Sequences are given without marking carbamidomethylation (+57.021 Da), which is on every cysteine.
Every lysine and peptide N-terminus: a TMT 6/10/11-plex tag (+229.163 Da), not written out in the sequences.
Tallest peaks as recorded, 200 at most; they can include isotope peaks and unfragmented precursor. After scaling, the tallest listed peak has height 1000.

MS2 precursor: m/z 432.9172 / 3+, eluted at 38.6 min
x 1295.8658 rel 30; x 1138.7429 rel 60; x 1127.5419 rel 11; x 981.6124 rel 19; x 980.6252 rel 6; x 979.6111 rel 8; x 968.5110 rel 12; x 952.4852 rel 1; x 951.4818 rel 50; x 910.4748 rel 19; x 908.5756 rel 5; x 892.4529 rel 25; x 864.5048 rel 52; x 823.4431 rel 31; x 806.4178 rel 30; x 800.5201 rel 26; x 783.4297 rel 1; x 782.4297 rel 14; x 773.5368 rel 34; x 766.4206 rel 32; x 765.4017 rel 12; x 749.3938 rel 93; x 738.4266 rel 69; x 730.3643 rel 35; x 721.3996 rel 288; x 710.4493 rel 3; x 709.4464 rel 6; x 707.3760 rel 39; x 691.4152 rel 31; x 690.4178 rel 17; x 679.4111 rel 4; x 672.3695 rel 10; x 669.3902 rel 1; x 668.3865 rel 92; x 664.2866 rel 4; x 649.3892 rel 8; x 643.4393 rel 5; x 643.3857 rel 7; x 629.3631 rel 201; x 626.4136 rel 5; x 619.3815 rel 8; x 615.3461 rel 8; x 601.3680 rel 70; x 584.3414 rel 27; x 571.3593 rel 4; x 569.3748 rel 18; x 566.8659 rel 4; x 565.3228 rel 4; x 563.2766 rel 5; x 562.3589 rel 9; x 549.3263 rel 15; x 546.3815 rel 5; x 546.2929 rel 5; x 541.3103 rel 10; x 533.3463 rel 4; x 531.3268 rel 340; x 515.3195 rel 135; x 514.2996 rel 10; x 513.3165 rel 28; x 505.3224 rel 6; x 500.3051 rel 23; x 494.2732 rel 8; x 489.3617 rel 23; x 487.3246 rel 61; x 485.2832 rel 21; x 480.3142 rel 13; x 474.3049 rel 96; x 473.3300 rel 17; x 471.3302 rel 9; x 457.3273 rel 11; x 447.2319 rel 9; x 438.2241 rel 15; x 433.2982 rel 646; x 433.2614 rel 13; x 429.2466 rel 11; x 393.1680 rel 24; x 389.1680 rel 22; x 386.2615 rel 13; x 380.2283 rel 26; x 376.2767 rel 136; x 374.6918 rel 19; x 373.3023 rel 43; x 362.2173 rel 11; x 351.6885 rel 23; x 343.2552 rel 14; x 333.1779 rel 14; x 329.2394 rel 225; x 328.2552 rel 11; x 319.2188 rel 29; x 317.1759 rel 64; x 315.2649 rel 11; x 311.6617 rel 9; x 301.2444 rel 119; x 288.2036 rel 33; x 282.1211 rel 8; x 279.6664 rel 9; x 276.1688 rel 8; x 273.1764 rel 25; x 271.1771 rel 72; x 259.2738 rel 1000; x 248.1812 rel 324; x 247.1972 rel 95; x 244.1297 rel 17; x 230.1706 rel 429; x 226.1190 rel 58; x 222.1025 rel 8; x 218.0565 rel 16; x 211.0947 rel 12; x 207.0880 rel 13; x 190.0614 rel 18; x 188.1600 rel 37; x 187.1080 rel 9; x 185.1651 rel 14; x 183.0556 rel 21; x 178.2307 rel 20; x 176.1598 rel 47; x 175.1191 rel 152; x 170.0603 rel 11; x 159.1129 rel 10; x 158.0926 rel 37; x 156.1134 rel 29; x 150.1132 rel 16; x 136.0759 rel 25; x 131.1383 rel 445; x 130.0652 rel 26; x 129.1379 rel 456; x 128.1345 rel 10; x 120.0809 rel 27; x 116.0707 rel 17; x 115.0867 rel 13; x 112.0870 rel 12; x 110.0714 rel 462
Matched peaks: [(175.1191, "y1"), (288.2036, "y2"), (474.3049, "y4"), (531.3268, "y5"), (668.3865, "y6"), (782.4297, "y7"), (968.5110, "y8"), (329.2394, "b1"), (515.3195, "b2"), (629.3631, "b3"), (766.4206, "b4"), (823.4431, "b5"), (910.4748, "b6"), (158.0926, "y1-NH3"), (271.1771, "y2-NH3"), (513.3165, "y5-H2O"), (514.2996, "y5-NH3"), (765.4017, "y7-NH3"), (951.4818, "y8-NH3"), (749.3938, "b4-NH3"), (806.4178, "b5-NH3"), (447.2319, "b6-NH3 2+"), (301.2444, "a1"), (487.3246, "a2"), (601.3680, "a3"), (738.4266, "a4"), (226.1190, "int. GSV-H2O"), (244.1297, "int. GSV"), (282.1211, "int. HGS"), (110.0714, "H immonium"), (112.0870, "R-NH3 immonium"), (230.1706, "tag ion"), (128.1345, "reporter"), (129.1379, "reporter"), (131.1383, "reporter"), (669.3902, "y6 iso1"), (783.4297, "y7 iso1"), (952.4852, "y8-NH3 iso1")]
First choice: VWNHGSVIR (prob. 99%)
Explained intensity: 50%
Cleavages seen: 8 of 8
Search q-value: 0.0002
From protein: Putative 6-phosphogluconate dehydrogenase YqeC (yqeC, P54448)
Residues: 206-214

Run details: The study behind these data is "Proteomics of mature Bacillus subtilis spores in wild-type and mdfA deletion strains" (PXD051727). The analysed material came from Bacillus subtilis PY79. Sample conditions: strain: PY79; material: mature spores; extract: high pH reversed-phase peptide fraction; fraction: 7. Digestion enzyme: trypsin. MS used: Orbitrap Fusion.